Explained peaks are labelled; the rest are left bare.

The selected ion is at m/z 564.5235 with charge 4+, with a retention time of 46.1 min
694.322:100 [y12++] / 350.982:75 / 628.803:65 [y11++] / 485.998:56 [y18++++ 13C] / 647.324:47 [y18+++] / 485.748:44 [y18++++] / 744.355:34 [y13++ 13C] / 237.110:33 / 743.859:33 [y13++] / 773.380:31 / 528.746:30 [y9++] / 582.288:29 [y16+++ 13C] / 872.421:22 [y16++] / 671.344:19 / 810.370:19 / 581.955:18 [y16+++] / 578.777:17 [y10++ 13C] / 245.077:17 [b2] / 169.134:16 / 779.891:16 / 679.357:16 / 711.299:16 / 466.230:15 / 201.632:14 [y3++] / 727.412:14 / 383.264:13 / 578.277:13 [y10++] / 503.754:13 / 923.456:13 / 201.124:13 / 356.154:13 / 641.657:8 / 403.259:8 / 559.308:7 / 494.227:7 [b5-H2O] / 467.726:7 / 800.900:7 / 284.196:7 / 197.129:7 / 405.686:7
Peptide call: EDAPVGSLVMTVSAHDEDARR [probable]
Calculated monoisotopic mass: 2254.0648 Da
Protein's organism: Homo sapiens

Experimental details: Taxonomy: Homo sapiens. Protein digestion was performed with trypsin. How were the ions fragmented? By HCD.